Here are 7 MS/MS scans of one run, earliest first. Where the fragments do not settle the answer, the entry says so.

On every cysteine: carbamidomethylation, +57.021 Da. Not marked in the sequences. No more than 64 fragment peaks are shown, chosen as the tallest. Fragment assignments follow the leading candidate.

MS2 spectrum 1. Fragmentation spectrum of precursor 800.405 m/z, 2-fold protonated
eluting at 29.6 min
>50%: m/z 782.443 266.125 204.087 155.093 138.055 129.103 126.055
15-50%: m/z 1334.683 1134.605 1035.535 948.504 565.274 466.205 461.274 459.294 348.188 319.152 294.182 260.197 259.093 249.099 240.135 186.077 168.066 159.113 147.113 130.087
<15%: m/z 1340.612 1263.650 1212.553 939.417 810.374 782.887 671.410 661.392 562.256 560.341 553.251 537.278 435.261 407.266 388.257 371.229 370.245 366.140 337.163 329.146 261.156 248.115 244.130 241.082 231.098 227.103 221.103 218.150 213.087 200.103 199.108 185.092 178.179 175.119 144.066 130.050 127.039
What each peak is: {"129.103": "y(1)-H2O", "130.087": "y(1)-NH3", "147.113": "y(1)", "244.130": "internal VSG", "248.115": "b(2)-H2O", "249.099": "b(2)-NH3", "260.197": "y(2)", "266.125": "b(2)", "319.152": "b(3)-H2O", "329.146": "internal QAE", "337.163": "b(3)", "370.245": "y(3)-H2O", "371.229": "y(3)-NH3", "388.257": "y(3)", "459.294": "y(4)", "466.205": "b(4)", "537.278": "a(5)", "560.341": "y(5)", "562.256": "b(11)-H2O^2", "565.274": "b(5)", "661.392": "y(6)", "810.374": "b(8)", "939.417": "b(9)", "948.504": "y(9)", "1035.535": "y(10)", "1134.605": "y(11)", "1212.553": "b(12)", "1263.650": "y(12)", "1334.683": "y(13)", "1340.612": "b(13)"}
Likeliest peptide: HQAEVSGTQ(deam)TTAQLK - 99%
Molecular formula: C66H110N20O26 | Matched intensity: 47% | Species: Mus musculus | Neutral mass: 1598.795 Da

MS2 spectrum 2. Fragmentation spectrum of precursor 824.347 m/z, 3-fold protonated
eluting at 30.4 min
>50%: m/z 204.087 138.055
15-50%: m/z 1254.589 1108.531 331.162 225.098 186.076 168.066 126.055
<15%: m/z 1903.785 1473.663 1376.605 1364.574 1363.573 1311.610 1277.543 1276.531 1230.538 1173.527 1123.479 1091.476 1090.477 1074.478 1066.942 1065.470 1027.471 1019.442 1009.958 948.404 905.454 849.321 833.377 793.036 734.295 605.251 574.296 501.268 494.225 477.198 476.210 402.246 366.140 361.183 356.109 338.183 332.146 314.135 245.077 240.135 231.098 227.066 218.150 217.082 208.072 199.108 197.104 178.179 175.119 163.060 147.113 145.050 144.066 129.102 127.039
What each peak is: {"175.119": "y(1)", "197.104": "a(2)", "225.098": "b(2)", "338.183": "b(3)", "402.246": "y(3)", "477.198": "b(9)-NH3^2", "574.296": "y(5)", "833.377": "y(8)", "948.404": "y(9)", "1019.442": "y(10)", "1066.942": "y(21)^2", "1090.477": "y(11)", "1091.476": "y(11) iso1", "1123.479": "y(22)^2", "1276.531": "y(13)", "1277.543": "y(13) iso1", "1363.573": "y(14)", "1364.574": "y(14) iso1"}
Likeliest peptide: SHLAEDSQ(deam)THSADAADGSDGDLNR as its M+1 isotope - 30%
Neutral mass: 2470.019 Da (M+1 peak)

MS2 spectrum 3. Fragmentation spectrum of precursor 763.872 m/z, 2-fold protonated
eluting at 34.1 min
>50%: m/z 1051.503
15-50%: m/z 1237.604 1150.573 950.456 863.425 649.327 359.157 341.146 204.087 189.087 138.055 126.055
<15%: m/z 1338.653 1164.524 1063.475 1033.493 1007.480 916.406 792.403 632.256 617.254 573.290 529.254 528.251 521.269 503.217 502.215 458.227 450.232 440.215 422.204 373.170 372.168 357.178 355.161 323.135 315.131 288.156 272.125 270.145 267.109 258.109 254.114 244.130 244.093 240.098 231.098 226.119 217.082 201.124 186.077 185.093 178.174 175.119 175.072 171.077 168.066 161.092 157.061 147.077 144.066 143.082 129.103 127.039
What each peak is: {"161.092": "a(2)", "171.077": "b(2)-H2O", "175.119": "y(1)", "189.087": "b(2)", "201.124": "internal VT", "244.093": "internal N(deam)Q", "270.145": "internal TSV-H2O", "272.125": "b(3)-H2O", "288.156": "internal TSV", "315.131": "internal N(deam)QA", "359.157": "b(4)-H2O", "450.232": "y(4)", "458.227": "b(5)-H2O", "521.269": "y(5)", "649.327": "y(6)", "863.425": "y(8)", "950.456": "y(9)", "1033.493": "y(10)-H2O", "1051.503": "y(10)", "1150.573": "y(11)", "1237.604": "y(12)", "1338.653": "y(13)"}
Likeliest peptide: TSTSVTSVN(deam)QASTSR - 95%
Molecular formula: C59H103N19O28 | Matched intensity: 53% | Neutral mass: 1525.729 Da

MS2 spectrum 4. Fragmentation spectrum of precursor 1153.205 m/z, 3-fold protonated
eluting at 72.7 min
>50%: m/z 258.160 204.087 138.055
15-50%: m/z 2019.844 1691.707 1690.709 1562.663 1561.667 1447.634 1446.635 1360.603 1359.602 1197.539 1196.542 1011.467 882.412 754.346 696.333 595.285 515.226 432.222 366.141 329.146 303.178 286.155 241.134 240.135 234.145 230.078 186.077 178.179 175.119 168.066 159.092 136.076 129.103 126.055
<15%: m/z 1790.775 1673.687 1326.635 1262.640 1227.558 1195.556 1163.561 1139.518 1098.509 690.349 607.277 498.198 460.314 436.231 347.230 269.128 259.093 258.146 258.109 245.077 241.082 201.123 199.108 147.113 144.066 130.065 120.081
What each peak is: {"120.081": "immonium F", "129.103": "y(1)-H2O", "136.076": "immonium Y", "147.113": "y(1)", "234.145": "y(2)", "347.230": "y(3)", "607.277": "y(11)^2", "1098.509": "y(10)", "1326.635": "y(12)"}
Likeliest peptide: DAGLQLQ(deam)AYRYYDPKTCSLDFTGAMEDISK - 25%; DAGLQ(deam)LQAYRYYDPKTCSLDFTGAMEDISK - 20%; DAGLQLQAYRYYDPKTCSLDFTGAMEDISK as its M+1 isotope - 10%
Deamidation and a 13C precursor both add about 1 Da.
Neutral mass: 3456.593 Da

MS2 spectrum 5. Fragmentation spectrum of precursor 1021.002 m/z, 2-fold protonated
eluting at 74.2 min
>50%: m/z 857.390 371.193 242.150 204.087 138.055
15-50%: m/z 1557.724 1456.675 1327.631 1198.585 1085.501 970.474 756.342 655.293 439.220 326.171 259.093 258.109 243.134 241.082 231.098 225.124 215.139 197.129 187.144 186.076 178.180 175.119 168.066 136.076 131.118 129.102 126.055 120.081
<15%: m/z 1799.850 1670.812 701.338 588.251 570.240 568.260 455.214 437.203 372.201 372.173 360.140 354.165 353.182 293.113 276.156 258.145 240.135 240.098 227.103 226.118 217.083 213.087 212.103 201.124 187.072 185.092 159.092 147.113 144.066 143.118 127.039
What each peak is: {"129.102": "y(1)-H2O", "136.076": "immonium Y", "147.113": "y(1)", "187.144": "internal IT-CO", "197.129": "internal IT-H2O", "213.087": "internal TE-H2O", "215.139": "internal IT", "217.083": "internal SE", "225.124": "b(2)-NH3", "231.098": "internal TE", "240.098": "internal QE-H2O", "241.082": "internal EQ(deam)-H2O", "242.150": "b(2)", "243.134": "internal EI", "258.109": "internal QE", "258.145": "y(2)-H2O", "259.093": "internal EQ(deam)", "276.156": "y(2)", "293.113": "internal EY", "353.182": "b(3)-H2O", "354.165": "b(3)-NH3", "360.140": "internal TEQ(deam)", "371.193": "b(3)", "439.220": "y(3)", "568.260": "y(4)", "655.293": "y(5)", "756.342": "y(6)", "857.390": "y(7)", "970.474": "y(8)", "1085.501": "y(9)", "1198.585": "y(10)", "1327.631": "y(11)", "1456.675": "y(12)", "1557.724": "y(13)", "1670.812": "y(14)", "1799.850": "y(15)"}
Likeliest peptide: IQEITEQ(deam)LDITTSEYEK - 99%
Molecular formula: C88H141N19O36 | Matched intensity: 61% | Species: Mus musculus | Neutral mass: 2039.989 Da

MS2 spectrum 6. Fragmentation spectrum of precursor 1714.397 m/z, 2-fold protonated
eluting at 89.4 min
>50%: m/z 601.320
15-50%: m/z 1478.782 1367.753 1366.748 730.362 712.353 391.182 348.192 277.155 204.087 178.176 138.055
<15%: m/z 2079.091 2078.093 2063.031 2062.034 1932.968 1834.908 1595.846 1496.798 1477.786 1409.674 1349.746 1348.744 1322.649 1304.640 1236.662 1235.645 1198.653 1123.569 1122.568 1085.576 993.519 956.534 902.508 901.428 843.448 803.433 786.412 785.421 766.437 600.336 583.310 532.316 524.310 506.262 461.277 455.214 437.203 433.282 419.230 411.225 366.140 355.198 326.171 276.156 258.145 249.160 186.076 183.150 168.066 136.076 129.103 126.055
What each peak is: {"129.103": "y(1)-H2O", "136.076": "immonium Y", "249.160": "a(2)", "258.145": "y(2)-H2O", "276.156": "y(2)", "277.155": "b(2)", "326.171": "internal VEP", "348.192": "b(3)", "355.198": "internal PEK", "391.182": "y(3)", "411.225": "internal EPAL", "433.282": "a(4)", "455.214": "internal EVEP", "461.277": "b(4)", "524.310": "internal PALEL", "532.316": "b(5)", "583.310": "y(5)-H2O", "601.320": "y(5)", "712.353": "y(6)-H2O", "730.362": "y(6)", "803.433": "b(8)-H2O", "843.448": "y(7)", "902.508": "b(9)-H2O", "956.534": "y(8)", "1085.576": "y(9)", "1198.653": "y(10)", "1348.744": "y(12)-H2O", "1349.746": "y(12)-H2O iso1", "1366.748": "y(12)", "1367.753": "y(12) iso1", "1477.786": "y(13)-H2O", "1478.782": "y(13)-H2O iso1", "1932.968": "b(18)", "2062.034": "b(19)", "2063.031": "b(19) iso1", "2078.093": "y(18)", "2079.091": "y(18) iso1"}
Likeliest peptide: YIAIASTTVETAEPEKEVEPALELLEPIDQ(deam)K - 99%
Molecular formula: C153H247N33O55 | Matched intensity: 72% | Species: Mus musculus | Neutral mass: 3426.779 Da

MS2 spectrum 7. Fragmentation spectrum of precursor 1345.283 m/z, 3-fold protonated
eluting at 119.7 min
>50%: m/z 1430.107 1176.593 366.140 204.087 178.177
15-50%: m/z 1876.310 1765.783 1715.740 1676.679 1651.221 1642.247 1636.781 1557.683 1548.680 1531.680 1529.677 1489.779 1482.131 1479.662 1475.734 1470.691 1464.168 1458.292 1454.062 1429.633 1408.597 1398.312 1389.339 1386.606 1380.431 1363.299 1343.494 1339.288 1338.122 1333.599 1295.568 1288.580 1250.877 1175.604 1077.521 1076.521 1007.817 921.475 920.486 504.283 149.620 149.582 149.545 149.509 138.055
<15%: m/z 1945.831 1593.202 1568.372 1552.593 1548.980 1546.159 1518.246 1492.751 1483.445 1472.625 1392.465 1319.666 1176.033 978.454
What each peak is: none made
Likeliest peptide: none found
Neutral mass: 4032.827 Da

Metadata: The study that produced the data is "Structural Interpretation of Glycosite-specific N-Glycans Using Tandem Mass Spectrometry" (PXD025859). The sample: organism: Mus musculus; material: brain; treatment: sialidase. The digestion used trypsin. The fragmentation method was HCD, and the measurements were made on Orbitrap Fusion Lumos.